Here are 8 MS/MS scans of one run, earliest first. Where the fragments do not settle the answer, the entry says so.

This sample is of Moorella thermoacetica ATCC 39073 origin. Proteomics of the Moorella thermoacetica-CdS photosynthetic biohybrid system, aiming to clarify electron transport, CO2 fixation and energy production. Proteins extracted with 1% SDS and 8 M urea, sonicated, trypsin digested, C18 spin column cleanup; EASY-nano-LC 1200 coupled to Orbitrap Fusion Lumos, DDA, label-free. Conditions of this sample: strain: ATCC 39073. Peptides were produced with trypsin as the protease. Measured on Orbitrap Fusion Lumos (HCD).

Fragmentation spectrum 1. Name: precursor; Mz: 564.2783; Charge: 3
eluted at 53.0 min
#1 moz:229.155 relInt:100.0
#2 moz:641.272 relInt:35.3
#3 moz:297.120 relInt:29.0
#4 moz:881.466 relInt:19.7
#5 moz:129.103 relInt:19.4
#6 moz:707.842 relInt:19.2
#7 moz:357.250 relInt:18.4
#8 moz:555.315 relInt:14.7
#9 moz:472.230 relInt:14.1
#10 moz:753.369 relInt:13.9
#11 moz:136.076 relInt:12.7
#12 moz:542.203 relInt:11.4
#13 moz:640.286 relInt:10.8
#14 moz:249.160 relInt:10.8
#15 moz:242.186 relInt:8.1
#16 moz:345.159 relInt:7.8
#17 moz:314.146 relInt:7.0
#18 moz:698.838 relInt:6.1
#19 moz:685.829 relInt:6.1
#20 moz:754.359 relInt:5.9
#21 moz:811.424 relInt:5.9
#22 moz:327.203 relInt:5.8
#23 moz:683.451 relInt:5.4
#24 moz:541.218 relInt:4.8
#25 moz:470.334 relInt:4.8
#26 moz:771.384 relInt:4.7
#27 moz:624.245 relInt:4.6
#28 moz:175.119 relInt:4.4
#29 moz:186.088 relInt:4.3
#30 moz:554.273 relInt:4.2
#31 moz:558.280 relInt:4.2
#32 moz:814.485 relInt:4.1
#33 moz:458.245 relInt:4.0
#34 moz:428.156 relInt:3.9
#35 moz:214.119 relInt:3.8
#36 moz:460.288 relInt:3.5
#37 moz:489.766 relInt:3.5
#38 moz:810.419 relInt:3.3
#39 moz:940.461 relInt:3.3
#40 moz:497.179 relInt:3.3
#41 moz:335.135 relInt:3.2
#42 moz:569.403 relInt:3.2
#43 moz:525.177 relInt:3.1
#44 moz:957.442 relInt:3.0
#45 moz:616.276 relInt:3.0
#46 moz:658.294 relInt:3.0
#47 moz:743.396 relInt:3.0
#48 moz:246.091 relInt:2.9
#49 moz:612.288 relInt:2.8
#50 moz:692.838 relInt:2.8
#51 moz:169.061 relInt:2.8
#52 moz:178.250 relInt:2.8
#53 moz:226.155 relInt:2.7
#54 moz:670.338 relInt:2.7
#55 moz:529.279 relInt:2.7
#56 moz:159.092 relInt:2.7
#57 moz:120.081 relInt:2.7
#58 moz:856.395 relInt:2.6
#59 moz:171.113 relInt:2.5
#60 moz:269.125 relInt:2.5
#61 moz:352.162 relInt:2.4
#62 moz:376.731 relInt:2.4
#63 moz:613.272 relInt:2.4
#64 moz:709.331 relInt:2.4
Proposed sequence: YLPQALSHPADLTAR + a calcium ion in place of two protons (+37.947 Da) (site open)
ID confidence: very low, 30%
Other candidates: n/a
Observed mass: 1689.813 Da
Peak identities:
  136.08 imm Y
  175.12 y1
  249.16 a2
  460.29 y4
  472.23 y13(3+)
  558.28 precursor-H2O(3+)
  616.28 b11(2+)
  698.84 y13-H2O(2+)
  707.84 y13(2+)

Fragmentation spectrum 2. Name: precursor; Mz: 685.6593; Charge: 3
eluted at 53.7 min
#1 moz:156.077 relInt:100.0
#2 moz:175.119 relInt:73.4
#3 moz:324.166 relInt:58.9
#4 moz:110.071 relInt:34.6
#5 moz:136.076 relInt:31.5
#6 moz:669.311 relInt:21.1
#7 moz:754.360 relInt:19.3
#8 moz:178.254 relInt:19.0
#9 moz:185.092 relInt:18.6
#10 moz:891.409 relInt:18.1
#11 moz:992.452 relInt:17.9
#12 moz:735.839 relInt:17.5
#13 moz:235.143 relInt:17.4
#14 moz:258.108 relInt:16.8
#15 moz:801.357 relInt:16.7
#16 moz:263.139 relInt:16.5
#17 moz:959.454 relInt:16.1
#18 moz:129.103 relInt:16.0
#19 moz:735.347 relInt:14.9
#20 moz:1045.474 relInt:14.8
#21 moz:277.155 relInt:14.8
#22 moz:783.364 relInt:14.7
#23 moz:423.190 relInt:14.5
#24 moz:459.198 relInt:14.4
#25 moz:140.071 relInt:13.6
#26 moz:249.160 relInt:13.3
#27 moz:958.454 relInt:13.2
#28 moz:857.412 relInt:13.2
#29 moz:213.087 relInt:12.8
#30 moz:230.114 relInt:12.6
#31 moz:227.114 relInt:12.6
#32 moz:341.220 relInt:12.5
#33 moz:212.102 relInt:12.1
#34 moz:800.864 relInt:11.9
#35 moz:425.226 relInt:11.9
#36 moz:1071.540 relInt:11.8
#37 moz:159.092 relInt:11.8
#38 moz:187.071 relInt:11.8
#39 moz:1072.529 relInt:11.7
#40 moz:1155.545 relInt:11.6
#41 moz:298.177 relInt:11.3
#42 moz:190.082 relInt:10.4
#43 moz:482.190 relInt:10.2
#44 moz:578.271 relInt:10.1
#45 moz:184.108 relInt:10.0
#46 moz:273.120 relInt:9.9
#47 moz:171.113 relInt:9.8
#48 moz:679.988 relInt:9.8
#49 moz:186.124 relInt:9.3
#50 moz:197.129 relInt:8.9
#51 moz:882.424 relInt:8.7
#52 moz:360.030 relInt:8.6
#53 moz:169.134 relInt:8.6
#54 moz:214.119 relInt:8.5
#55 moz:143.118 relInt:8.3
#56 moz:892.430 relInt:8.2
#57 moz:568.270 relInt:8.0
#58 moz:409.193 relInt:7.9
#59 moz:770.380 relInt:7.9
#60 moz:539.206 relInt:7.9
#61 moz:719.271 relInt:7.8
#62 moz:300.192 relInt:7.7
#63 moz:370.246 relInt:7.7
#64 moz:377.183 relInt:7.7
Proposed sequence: QTEGTGINVYTHGEMLPAH
ID confidence: high, 90%
Other candidates: n/a
Elemental formula: C88H135N25O30S
Observed mass: 2053.956 Da
Peak identities:
  110.07 imm H
  136.08 imm Y
  143.12 internal GI-CO
  156.08 y1
  171.11 internal GI
  186.12 internal NV-CO
  187.07 internal EG
  212.10 b2-H2O
  213.09 b2-NH3
  214.12 internal NV
  227.11 y2
  230.11 b2
  235.14 internal VY-CO
  263.14 internal VY
  324.17 y3
  377.18 internal NVY
  459.20 internal YTHG
  578.27 y10(2+)
  669.31 b7-H2O
  679.99 precursor-NH3(3+)
  735.35 b14-H2O(2+)
  735.84 b14-NH3(2+)
  754.36 y7
  783.36 b8-H2O
  800.86 b15-H2O(2+)
  801.36 b15-NH3(2+)
  857.41 b16-H2O(2+)
  882.42 b9-H2O
  891.41 y8
  992.45 y9
  1045.47 b10-H2O
  1155.55 y10

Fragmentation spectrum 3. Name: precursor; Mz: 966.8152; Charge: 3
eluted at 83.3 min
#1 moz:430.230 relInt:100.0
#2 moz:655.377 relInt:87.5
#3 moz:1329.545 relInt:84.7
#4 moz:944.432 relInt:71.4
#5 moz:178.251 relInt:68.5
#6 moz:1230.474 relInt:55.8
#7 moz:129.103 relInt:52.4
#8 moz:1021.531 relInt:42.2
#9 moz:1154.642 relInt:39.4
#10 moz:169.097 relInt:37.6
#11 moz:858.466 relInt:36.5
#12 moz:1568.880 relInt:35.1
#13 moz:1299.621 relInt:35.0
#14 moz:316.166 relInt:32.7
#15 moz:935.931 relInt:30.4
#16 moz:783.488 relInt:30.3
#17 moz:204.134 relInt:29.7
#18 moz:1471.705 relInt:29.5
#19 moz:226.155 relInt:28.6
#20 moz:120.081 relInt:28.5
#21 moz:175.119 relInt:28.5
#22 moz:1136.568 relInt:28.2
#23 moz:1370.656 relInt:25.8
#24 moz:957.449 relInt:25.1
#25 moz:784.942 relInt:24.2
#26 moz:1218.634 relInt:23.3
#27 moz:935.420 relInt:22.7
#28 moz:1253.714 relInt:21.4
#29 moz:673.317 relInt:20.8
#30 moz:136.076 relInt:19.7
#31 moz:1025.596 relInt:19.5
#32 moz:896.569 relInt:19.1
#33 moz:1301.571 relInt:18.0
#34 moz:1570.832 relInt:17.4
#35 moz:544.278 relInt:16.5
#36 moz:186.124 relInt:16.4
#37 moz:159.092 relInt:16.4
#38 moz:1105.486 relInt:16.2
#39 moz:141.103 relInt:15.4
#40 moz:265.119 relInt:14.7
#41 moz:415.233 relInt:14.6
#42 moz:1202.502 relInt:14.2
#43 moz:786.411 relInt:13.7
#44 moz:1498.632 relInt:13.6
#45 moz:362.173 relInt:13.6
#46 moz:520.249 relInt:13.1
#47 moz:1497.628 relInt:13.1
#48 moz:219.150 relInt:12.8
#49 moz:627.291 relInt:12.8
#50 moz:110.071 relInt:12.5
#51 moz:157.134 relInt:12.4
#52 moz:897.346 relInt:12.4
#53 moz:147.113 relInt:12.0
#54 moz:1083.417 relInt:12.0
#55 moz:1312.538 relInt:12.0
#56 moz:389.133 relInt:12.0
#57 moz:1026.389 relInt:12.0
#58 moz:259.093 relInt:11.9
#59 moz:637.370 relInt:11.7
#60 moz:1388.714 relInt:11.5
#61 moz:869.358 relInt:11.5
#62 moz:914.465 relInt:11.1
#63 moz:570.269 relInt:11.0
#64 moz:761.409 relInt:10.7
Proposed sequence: GDDTWQGHEGFVPAFVEELKPKPEGK with an M+1 precursor
ID confidence: very high, 99%
Other candidates: n/a
Elemental formula: C132H193N33O41
Protein's organism: Moorella thermoacetica
Observed mass: 2897.424 Da (M+1 peak)
Peak identities:
  110.07 imm H
  120.08 imm F
  129.10 y1-H2O
  141.10 internal PA-CO
  147.11 y1
  159.09 imm W
  169.10 internal PA
  186.12 y2-H2O
  204.13 y2
  226.16 internal KP
  259.09 internal EE
  316.17 internal PAF
  389.13 b4
  415.23 internal FVPA
  430.23 y4
  544.28 internal PAFVE
  637.37 y6-H2O
  655.38 y6
  673.32 internal PAFVEE
  784.94 y14(2+)
  869.36 a8
  896.57 y8
  897.35 b8
  1025.60 y9
  1026.39 b9
  1083.42 b10
  1154.64 y10
  1230.47 b11
  1253.71 y11
  1312.54 b12-NH3
  1329.55 b12
  1497.63 b14
  1498.63 b14 13C
  1568.88 y14

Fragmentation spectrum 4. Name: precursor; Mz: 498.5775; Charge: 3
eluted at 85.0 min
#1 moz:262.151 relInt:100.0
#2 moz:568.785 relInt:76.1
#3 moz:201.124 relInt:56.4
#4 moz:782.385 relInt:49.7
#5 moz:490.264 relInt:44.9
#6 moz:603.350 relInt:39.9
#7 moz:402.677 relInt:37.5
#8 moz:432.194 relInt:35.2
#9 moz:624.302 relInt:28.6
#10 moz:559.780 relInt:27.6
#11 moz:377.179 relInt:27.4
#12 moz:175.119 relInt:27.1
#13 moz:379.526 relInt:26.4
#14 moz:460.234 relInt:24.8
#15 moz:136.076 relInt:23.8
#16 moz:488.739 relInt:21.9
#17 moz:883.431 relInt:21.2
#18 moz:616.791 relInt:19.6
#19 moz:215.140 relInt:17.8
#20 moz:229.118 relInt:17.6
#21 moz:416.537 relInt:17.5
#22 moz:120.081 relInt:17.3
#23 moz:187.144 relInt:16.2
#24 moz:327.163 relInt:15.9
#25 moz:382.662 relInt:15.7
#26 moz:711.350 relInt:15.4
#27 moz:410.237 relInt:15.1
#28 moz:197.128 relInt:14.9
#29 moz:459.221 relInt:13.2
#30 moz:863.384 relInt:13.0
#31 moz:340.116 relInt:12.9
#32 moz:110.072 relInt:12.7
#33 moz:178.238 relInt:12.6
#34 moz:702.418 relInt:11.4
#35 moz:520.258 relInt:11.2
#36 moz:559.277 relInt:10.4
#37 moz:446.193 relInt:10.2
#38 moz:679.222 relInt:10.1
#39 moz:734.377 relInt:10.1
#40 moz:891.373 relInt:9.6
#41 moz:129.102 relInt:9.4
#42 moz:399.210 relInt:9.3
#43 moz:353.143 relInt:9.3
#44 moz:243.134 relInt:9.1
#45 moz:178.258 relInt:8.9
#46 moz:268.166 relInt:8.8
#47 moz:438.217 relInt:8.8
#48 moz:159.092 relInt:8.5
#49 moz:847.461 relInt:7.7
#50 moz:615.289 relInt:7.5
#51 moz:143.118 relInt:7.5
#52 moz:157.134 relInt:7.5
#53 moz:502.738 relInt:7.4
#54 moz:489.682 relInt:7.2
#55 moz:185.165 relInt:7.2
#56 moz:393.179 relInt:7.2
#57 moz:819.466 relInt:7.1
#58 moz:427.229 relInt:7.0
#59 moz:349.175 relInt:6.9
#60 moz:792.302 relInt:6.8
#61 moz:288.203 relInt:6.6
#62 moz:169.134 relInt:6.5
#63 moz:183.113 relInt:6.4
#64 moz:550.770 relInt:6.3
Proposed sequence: DLEPGEIVIIDSR plus a calcium ion in place of two protons (+37.947 Da), site not determined
ID confidence: high, 90%
Other candidates: n/a
Observed mass: 1492.711 Da
Peak identities:
  175.12 y1
  201.12 a2
  215.14 internal LE-CO
  229.12 b2
  243.13 internal LE
  262.15 y2
  377.18 y3
  379.53 y10(3+)
  460.23 y12(3+)
  490.26 y4
  520.26 y9(2+)
  559.78 y10-H2O(2+)
  568.79 y10(2+)
  603.35 y5
  624.30 y11-H2O(2+)
  679.22 b6
  702.42 y6
  792.30 b7
  863.38 a8
  891.37 b8

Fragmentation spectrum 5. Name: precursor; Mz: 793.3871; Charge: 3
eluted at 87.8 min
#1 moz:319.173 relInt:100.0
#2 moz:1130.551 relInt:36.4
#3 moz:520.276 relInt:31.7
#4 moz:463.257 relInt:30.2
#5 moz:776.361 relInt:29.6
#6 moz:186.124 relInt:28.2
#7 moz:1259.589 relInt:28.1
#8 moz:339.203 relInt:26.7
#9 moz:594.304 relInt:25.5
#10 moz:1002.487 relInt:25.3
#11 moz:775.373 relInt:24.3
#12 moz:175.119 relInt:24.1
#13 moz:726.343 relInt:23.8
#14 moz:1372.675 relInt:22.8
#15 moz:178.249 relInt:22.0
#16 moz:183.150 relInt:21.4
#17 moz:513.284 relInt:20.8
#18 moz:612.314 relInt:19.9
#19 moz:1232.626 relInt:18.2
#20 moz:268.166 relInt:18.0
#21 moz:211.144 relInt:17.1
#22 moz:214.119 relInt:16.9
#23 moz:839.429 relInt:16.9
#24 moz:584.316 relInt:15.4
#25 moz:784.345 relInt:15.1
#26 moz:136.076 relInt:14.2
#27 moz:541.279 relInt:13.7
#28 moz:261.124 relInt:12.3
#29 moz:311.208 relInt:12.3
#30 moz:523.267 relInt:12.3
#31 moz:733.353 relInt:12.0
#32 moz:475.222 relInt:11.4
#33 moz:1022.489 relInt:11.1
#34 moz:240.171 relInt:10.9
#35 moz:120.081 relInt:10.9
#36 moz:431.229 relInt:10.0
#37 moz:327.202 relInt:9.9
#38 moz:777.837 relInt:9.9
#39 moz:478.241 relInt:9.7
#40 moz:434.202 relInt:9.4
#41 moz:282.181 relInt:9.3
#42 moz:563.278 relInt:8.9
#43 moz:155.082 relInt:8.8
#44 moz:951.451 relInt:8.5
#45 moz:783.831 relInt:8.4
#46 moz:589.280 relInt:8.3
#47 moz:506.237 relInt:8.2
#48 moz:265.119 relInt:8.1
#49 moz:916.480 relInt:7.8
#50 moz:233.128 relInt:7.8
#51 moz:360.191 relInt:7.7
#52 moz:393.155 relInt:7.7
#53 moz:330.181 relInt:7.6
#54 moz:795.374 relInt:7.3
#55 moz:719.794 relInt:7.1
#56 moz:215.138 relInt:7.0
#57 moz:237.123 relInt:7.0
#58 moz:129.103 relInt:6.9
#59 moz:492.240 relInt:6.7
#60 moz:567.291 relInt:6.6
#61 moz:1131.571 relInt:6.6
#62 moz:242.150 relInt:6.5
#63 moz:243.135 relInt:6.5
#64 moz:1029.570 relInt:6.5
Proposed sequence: HYLVPGM[Oxidation]QGFPIAGVDEFTAGR
ID confidence: moderate, 80%
Other candidates: n/a
Observed mass: 2377.139 Da
Peak identities:
  120.08 imm F
  136.08 imm Y
  175.12 y1
  513.28 b4
  951.45 y9
  1022.49 y10
  1232.63 y12

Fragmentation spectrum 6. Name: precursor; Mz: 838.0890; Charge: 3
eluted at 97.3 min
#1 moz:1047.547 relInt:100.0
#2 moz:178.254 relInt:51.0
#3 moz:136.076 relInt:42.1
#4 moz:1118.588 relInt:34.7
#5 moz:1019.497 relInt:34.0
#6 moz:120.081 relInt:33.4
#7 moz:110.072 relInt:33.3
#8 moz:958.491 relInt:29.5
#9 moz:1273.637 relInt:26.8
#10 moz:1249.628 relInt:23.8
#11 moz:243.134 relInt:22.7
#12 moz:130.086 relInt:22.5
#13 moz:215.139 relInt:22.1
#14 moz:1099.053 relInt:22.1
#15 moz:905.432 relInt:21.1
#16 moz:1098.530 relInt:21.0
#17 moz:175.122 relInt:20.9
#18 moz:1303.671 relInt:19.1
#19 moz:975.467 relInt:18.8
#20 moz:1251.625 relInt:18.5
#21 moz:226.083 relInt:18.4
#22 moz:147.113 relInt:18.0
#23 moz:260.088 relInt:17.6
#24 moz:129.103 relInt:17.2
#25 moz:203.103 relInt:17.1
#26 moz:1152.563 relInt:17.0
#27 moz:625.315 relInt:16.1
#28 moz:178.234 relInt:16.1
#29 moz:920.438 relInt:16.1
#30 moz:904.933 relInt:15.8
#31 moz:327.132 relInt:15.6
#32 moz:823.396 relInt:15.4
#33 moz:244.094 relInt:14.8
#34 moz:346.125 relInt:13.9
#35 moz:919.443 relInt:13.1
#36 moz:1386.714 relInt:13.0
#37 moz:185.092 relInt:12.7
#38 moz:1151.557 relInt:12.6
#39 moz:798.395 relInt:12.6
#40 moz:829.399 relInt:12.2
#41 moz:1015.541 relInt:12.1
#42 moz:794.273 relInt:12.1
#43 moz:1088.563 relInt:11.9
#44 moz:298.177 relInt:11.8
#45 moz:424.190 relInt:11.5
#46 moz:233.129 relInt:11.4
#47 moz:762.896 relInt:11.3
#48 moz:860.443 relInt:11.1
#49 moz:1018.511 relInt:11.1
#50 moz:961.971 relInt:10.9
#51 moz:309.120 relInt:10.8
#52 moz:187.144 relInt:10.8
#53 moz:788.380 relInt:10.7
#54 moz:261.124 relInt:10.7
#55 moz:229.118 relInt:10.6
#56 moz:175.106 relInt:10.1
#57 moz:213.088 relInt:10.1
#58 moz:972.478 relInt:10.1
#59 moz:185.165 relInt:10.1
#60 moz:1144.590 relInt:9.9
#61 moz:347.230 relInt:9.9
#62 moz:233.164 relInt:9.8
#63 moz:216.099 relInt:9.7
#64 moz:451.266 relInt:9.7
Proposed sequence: TTISDIEVEHIEEAGHLWYIR with an M+1 precursor
ID confidence: high, 90%
Other candidates: n/a
Elemental formula: C113H171N29O36
Observed mass: 2511.245 Da (M+1 peak)
Peak identities:
  110.07 imm H
  136.08 imm Y
  175.11 a2
  175.12 y1
  185.09 b2-H2O
  203.10 b2
  298.18 b3-H2O
  451.27 y3
  1015.54 y8
  1098.53 y18(2+)
  1144.59 y9
  1273.64 y10
  1386.71 y11

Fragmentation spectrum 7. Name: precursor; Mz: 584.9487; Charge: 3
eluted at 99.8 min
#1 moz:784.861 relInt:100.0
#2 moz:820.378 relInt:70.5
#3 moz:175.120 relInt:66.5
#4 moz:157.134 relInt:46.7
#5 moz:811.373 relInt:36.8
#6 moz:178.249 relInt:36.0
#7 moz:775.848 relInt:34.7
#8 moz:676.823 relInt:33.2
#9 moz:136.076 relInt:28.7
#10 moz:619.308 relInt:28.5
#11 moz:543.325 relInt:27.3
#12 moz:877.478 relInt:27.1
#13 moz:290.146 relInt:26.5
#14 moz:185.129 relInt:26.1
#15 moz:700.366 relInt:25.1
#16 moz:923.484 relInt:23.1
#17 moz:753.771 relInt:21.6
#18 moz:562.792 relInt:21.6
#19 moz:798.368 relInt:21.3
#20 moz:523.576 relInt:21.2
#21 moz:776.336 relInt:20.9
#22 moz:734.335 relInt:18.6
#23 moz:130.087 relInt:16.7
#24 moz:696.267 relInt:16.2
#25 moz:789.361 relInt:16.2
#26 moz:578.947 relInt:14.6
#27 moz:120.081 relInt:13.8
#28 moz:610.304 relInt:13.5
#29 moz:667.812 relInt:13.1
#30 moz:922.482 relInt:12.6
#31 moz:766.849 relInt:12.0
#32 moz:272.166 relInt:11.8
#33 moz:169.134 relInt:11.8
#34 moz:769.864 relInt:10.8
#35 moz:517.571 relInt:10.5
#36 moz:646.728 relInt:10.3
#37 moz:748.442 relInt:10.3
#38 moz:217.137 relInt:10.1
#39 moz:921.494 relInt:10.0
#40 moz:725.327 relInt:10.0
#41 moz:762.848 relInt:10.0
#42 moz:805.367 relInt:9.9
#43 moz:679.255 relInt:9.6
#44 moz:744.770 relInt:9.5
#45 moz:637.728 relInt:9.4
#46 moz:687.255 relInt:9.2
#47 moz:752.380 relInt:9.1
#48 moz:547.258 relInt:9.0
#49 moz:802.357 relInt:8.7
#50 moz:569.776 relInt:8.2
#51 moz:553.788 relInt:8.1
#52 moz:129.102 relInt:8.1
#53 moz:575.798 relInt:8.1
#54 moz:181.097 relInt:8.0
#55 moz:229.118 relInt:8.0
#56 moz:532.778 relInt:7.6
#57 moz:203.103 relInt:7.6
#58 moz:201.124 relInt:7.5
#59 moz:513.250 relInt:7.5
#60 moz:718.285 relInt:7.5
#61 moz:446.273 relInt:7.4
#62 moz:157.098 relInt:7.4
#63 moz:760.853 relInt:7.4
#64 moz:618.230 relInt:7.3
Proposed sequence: not identified
Observed mass: 1751.824 Da

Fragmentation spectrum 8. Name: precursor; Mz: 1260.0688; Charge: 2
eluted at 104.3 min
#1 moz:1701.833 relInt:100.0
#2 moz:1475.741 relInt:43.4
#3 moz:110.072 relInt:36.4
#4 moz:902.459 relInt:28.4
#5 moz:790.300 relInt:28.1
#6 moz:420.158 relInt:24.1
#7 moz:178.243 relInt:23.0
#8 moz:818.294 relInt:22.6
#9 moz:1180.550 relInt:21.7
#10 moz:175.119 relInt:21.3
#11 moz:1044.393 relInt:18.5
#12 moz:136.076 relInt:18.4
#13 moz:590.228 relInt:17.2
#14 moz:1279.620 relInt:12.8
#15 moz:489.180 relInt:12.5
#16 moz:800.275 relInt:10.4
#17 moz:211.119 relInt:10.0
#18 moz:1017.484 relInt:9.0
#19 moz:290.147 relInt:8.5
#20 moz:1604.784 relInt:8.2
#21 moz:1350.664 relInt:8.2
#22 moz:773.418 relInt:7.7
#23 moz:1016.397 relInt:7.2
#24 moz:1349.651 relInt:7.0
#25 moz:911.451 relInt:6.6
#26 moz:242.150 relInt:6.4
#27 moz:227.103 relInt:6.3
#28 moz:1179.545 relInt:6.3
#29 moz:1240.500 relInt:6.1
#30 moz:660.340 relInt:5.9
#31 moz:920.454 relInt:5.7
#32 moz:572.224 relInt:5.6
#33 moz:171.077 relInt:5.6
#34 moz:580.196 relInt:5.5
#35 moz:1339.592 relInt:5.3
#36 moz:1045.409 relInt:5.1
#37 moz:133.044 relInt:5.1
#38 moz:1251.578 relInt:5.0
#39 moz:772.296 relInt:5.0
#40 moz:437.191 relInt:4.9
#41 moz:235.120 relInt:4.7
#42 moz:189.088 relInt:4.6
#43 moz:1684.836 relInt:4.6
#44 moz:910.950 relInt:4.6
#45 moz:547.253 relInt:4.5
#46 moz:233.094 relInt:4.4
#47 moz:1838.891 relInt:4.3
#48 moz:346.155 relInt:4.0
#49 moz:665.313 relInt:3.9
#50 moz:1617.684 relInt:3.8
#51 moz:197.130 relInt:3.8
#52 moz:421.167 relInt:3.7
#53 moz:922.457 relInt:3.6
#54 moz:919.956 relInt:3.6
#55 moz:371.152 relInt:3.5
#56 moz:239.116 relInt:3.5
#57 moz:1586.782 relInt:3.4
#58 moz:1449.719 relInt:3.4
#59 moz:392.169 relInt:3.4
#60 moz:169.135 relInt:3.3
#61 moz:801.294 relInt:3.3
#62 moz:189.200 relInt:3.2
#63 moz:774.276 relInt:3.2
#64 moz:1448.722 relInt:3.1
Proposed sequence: C[Pyro-carbamidomethyl]LYC[Carbamidomethyl]THPEPVVYDELLQEDR
ID confidence: moderate, 70%
Other candidates: n/a
Observed mass: 2518.123 Da
Peak identities:
  110.07 imm H
  133.04 imm C(cam)
  136.08 imm Y
  169.14 internal PV-CO
  175.12 y1
  197.13 internal PV
  211.12 internal TH-CO
  227.10 internal PE
  235.12 internal HP
  239.12 internal TH
  242.15 internal LQ
  290.15 y2
  392.17 a3
  420.16 b3
  547.25 y4
  580.20 b4
  660.34 y5
  773.42 y6
  790.30 a6
  800.28 b6-H2O
  818.29 b6
  902.46 y7
  910.95 y15-H2O(2+)
  911.45 y15-NH3(2+)
  919.96 y15(2+)
  920.45 y15(2+) 13C
  1016.40 a8
  1017.48 y8
  1044.39 b8
  1179.55 y19-H2O(2+)
  1180.55 y9
  1240.50 b10
  1279.62 y10
  1339.59 b11
  1475.74 y12
  1586.78 y13-H2O
  1604.78 y13
  1617.68 b13
  1684.84 y14-NH3
  1701.83 y14
  1838.89 y15